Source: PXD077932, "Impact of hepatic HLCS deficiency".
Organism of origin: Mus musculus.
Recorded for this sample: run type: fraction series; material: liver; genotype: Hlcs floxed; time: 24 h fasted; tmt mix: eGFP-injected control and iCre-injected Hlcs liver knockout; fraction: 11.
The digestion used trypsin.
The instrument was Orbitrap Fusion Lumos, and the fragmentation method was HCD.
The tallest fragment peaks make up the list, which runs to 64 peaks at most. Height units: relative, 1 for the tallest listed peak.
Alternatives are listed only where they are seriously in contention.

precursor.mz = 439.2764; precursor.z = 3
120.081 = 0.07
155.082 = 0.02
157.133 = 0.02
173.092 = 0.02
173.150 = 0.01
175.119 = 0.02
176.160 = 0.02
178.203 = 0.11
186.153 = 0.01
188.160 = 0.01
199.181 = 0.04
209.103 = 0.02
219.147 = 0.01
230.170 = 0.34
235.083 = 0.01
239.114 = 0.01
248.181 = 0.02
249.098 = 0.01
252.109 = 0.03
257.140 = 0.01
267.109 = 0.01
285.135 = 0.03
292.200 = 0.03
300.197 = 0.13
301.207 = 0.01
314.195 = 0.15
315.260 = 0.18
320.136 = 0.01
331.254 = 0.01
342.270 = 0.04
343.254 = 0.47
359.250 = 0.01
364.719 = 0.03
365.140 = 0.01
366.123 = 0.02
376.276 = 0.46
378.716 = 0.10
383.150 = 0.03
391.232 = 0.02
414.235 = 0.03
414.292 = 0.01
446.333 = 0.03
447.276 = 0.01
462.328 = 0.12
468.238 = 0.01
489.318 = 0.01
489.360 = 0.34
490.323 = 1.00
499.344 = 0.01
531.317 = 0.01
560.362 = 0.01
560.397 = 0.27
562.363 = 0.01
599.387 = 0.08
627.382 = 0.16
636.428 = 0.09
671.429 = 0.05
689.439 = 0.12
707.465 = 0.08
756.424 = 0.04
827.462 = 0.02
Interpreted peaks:
| m/z | ion |
|---|---|
| 376.276 | y1 |
| 489.360 | y2 |
| 560.397 | y3 |
| 689.439 | y4 |
| 343.254 | b1 |
| 490.323 | b2 |
| 627.382 | b3 |
| 314.195 | b3++ |
| 756.424 | b4 |
| 378.716 | b4++ |
| 827.462 | b5 |
| 414.235 | b5++ |
| 359.250 | y1-NH3 |
| 671.429 | y4-H2O |
| 315.260 | a1 |
| 462.328 | a2 |
| 599.387 | a3 |
| 239.114 | internal HE-CO |
| 249.098 | internal HE-H2O |
| 257.140 | internal FH-CO |
| 267.109 | internal HE |
| 285.135 | internal FH |
| 120.081 | immonium F |
| 230.170 | cleaved tag |
Candidate: [+229.1629]-IFHEALK[+229.1629] [99%]
Elemental formula: C57[13C]8H104N12[15N]2O14
Theoretical neutral mass: 1314.8066 Da
Precursor mass error: +0.6 ppm
Share of listed intensity explained: 80%
Cleavages seen: 6 of 6
Organism: Mus musculus
Neutral mass: 1314.807 Da
Order taken from the database: none